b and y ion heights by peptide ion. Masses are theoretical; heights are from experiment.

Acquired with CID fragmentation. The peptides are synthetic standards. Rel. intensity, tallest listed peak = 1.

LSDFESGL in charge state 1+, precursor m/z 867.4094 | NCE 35
mz: 276.155; ab: 0.01; annotation: y3 | mz: 316.150; ab: 0.09; annotation: b3 | mz: 405.198; ab: 0.10; annotation: y4 | mz: 463.219; ab: 0.10; annotation: b4 | mz: 552.266; ab: 0.15; annotation: y5 | mz: 592.261; ab: 1.00; annotation: b5 | mz: 667.293; ab: 0.13; annotation: y6 | mz: 679.293; ab: 0.57; annotation: b6 |
mz: 736.315; ab: 0.90; annotation: b7 | mz: 754.325; ab: 0.17; annotation: y7

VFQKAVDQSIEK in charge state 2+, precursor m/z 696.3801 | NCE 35
mz: 247.144; ab: 0.05; annotation: b2 | mz: 276.155; ab: 0.10; annotation: y2 | mz: 360.182; ab: 0.02; annotation: y6(2+) | mz: 375.203; ab: 0.12; annotation: b3 | mz: 389.239; ab: 0.03; annotation: y3 | mz: 394.719; ab: 0.02; annotation: b7(2+) | mz: 445.235; ab: 0.02; annotation: y8(2+) | mz: 458.748; ab: 0.03; annotation: b8(2+) |
mz: 476.271; ab: 0.09; annotation: y4 | mz: 502.264; ab: 0.04; annotation: b9(2+) | mz: 503.298; ab: 0.10; annotation: b4 | mz: 509.282; ab: 0.07; annotation: y9(2+) | mz: 558.806; ab: 0.05; annotation: b10(2+) | mz: 573.312; ab: 0.18; annotation: y10(2+) | mz: 574.335; ab: 0.17; annotation: b5 | mz: 604.330; ab: 1.00; annotation: y5 |
mz: 623.327; ab: 0.12; annotation: b11(2+) | mz: 646.846; ab: 0.29; annotation: y11(2+) | mz: 673.403; ab: 0.45; annotation: b6 | mz: 719.357; ab: 0.30; annotation: y6 | mz: 788.430; ab: 0.99; annotation: b7 | mz: 818.425; ab: 0.42; annotation: y7 | mz: 889.463; ab: 0.83; annotation: y8 | mz: 916.489; ab: 0.05; annotation: b8 |
mz: 1003.521; ab: 0.04; annotation: b9 | mz: 1017.557; ab: 0.41; annotation: y9 | mz: 1116.605; ab: 0.09; annotation: b10 | mz: 1145.616; ab: 0.10; annotation: y10 | mz: 1245.647; ab: 0.17; annotation: b11 | mz: 1292.684; ab: 0.02; annotation: y11

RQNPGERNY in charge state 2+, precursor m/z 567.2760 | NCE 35
mz: 182.081; ab: 0.15; annotation: y1 | mz: 285.167; ab: 0.06; annotation: b2 | mz: 399.210; ab: 0.56; annotation: b3 | mz: 419.718; ab: 0.62; annotation: b7(2+) | mz: 452.225; ab: 1.00; annotation: y3 | mz: 489.225; ab: 0.50; annotation: y8(2+) | mz: 496.263; ab: 0.03; annotation: b4 | mz: 553.284; ab: 0.06; annotation: b5 |
mz: 682.327; ab: 0.74; annotation: b6 | mz: 735.342; ab: 0.53; annotation: y6 | mz: 849.385; ab: 0.18; annotation: y7 | mz: 977.444; ab: 0.50; annotation: y8

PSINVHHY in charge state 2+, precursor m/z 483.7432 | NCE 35
mz: 182.081; ab: 0.43; annotation: y1 | mz: 185.092; ab: 0.15; annotation: b2 | mz: 298.176; ab: 0.06; annotation: b3 | mz: 319.140; ab: 0.50; annotation: y2 | mz: 324.677; ab: 0.02; annotation: b6(2+) | mz: 335.159; ab: 0.01; annotation: y5(2+) | mz: 391.701; ab: 0.09; annotation: y6(2+) | mz: 393.206; ab: 1.00; annotation: b7(2+) |
mz: 412.219; ab: 0.17; annotation: b4 | mz: 435.217; ab: 0.25; annotation: y7(2+) | mz: 456.199; ab: 0.53; annotation: y3 | mz: 511.287; ab: 0.18; annotation: b5 | mz: 555.267; ab: 0.14; annotation: y4 | mz: 648.346; ab: 0.50; annotation: b6 | mz: 669.310; ab: 0.47; annotation: y5 | mz: 782.394; ab: 0.44; annotation: y6 |
mz: 785.405; ab: 0.44; annotation: b7 | mz: 869.426; ab: 0.26; annotation: y7

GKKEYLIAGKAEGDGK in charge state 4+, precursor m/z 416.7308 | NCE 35
mz: 157.613; ab: 0.03; annotation: b3(2+) | mz: 186.124; ab: 0.09; annotation: b2 | mz: 204.134; ab: 0.23; annotation: y2 | mz: 278.143; ab: 0.02; annotation: y9(3+) | mz: 288.635; ab: 0.02; annotation: y6(2+) | mz: 303.666; ab: 0.02; annotation: b5(2+) | mz: 314.219; ab: 0.01; annotation: b3 | mz: 315.838; ab: 0.15; annotation: y10(3+) |
mz: 352.682; ab: 0.05; annotation: y7(2+) | mz: 353.533; ab: 0.03; annotation: y11(3+) | mz: 360.208; ab: 0.24; annotation: b6(2+) | mz: 363.554; ab: 0.01; annotation: b10(3+) | mz: 376.183; ab: 0.06; annotation: y4 | mz: 381.193; ab: 0.25; annotation: y8(2+) | mz: 387.233; ab: 0.02; annotation: b11(3+) | mz: 407.887; ab: 0.03; annotation: y12(3+) |
mz: 416.712; ab: 0.03; annotation: y9(2+) | mz: 430.247; ab: 0.02; annotation: b12(3+) | mz: 443.261; ab: 0.04; annotation: b4 | mz: 452.269; ab: 0.09; annotation: b8(2+) | mz: 473.254; ab: 1.00; annotation: y10(2+) | mz: 487.596; ab: 0.68; annotation: b14(3+) | mz: 493.600; ab: 0.14; annotation: y14(3+) | mz: 505.225; ab: 0.05; annotation: y5 |
mz: 506.603; ab: 0.04; annotation: b15(3+) | mz: 529.796; ab: 0.07; annotation: y11(2+) | mz: 536.298; ab: 0.02; annotation: y15(3+) | mz: 544.827; ab: 0.05; annotation: b10(2+) | mz: 576.262; ab: 0.16; annotation: y6 | mz: 606.325; ab: 0.05; annotation: b5 | mz: 611.327; ab: 0.03; annotation: y12(2+) | mz: 644.867; ab: 0.01; annotation: b12(2+) |
mz: 704.357; ab: 0.03; annotation: y7 | mz: 719.409; ab: 0.13; annotation: b6 | mz: 761.379; ab: 0.03; annotation: y8 | mz: 832.416; ab: 0.03; annotation: y9

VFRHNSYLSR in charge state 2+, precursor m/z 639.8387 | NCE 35
mz: 247.144; ab: 0.04; annotation: b2 | mz: 262.151; ab: 0.06; annotation: y2 | mz: 313.169; ab: 0.01; annotation: y5(2+) | mz: 327.677; ab: 0.02; annotation: b5(2+) | mz: 371.193; ab: 0.08; annotation: b6(2+) | mz: 375.235; ab: 0.09; annotation: y3 | mz: 403.245; ab: 0.26; annotation: b3 | mz: 438.720; ab: 0.22; annotation: y7(2+) |
mz: 452.725; ab: 0.16; annotation: b7(2+) | mz: 509.267; ab: 0.14; annotation: b8(2+) | mz: 516.770; ab: 0.17; annotation: y8(2+) | mz: 538.298; ab: 0.11; annotation: y4 | mz: 540.304; ab: 0.09; annotation: b4 | mz: 552.783; ab: 0.11; annotation: b9(2+) | mz: 590.305; ab: 0.21; annotation: y9(2+) | mz: 625.330; ab: 0.28; annotation: y5 |
mz: 654.347; ab: 0.06; annotation: b5 | mz: 739.373; ab: 0.33; annotation: y6 | mz: 741.379; ab: 0.07; annotation: b6 | mz: 876.432; ab: 1.00; annotation: y7 | mz: 904.442; ab: 0.13; annotation: b7 | mz: 1017.526; ab: 0.21; annotation: b8 | mz: 1104.558; ab: 0.14; annotation: b9

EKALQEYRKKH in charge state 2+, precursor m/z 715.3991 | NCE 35
mz: 258.145; ab: 0.05; annotation: b2 | mz: 329.182; ab: 0.08; annotation: b3 | mz: 430.741; ab: 0.07; annotation: y6(2+) | mz: 442.266; ab: 0.14; annotation: b4 | mz: 551.312; ab: 0.17; annotation: y8(2+) | mz: 568.368; ab: 0.31; annotation: y4 | mz: 586.830; ab: 1.00; annotation: y9(2+) | mz: 637.864; ab: 0.54; annotation: b10(2+) |
mz: 650.878; ab: 0.87; annotation: y10(2+) | mz: 699.367; ab: 0.28; annotation: b6 | mz: 731.431; ab: 0.56; annotation: y5 | mz: 860.474; ab: 0.49; annotation: y6 | mz: 988.532; ab: 0.52; annotation: y7 | mz: 1101.616; ab: 0.27; annotation: y8 | mz: 1300.748; ab: 0.08; annotation: y10

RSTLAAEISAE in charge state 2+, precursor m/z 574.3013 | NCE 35
mz: 219.098; ab: 0.16; annotation: y2 | mz: 306.130; ab: 0.33; annotation: y3 | mz: 365.198; ab: 0.04; annotation: b7(2+) | mz: 419.214; ab: 0.29; annotation: y4 | mz: 421.740; ab: 0.27; annotation: b8(2+) | mz: 458.272; ab: 0.09; annotation: b4 | mz: 465.256; ab: 0.13; annotation: b9(2+) | mz: 500.775; ab: 0.18; annotation: b10(2+) |
mz: 529.309; ab: 0.18; annotation: b5 | mz: 548.256; ab: 0.29; annotation: y5 | mz: 600.346; ab: 0.31; annotation: b6 | mz: 619.293; ab: 0.13; annotation: y6 | mz: 690.330; ab: 0.09; annotation: y7 | mz: 729.389; ab: 0.60; annotation: b7 | mz: 803.415; ab: 0.18; annotation: y8 | mz: 842.473; ab: 1.00; annotation: b8 |
mz: 929.505; ab: 0.47; annotation: b9 | mz: 1000.542; ab: 0.40; annotation: b10

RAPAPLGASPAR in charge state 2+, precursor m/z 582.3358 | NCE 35
mz: 175.119; ab: 0.14; annotation: y1 | mz: 228.146; ab: 0.11; annotation: b2 | mz: 246.156; ab: 0.02; annotation: y2 | mz: 332.200; ab: 0.05; annotation: b7(2+) | mz: 343.209; ab: 0.09; annotation: y3 | mz: 367.719; ab: 0.03; annotation: b8(2+) | mz: 384.722; ab: 0.12; annotation: y8(2+) | mz: 396.235; ab: 0.15; annotation: b4 |
mz: 411.235; ab: 0.03; annotation: b9(2+) | mz: 430.241; ab: 0.05; annotation: y4 | mz: 459.761; ab: 0.03; annotation: b10(2+) | mz: 468.767; ab: 0.05; annotation: y10(2+) | mz: 493.288; ab: 0.02; annotation: b5 | mz: 495.280; ab: 0.02; annotation: b11(2+) | mz: 501.278; ab: 0.03; annotation: y5 | mz: 504.285; ab: 0.03; annotation: y11(2+) |
mz: 558.299; ab: 0.17; annotation: y6 | mz: 606.372; ab: 0.11; annotation: b6 | mz: 663.394; ab: 0.08; annotation: b7 | mz: 671.383; ab: 0.03; annotation: y7 | mz: 734.431; ab: 0.23; annotation: b8 | mz: 768.436; ab: 0.28; annotation: y8 | mz: 821.463; ab: 0.65; annotation: b9 | mz: 839.473; ab: 0.06; annotation: y9 |
mz: 918.516; ab: 0.03; annotation: b10 | mz: 936.526; ab: 1.00; annotation: y10 | mz: 989.553; ab: 0.45; annotation: b11 | mz: 1007.563; ab: 0.62; annotation: y11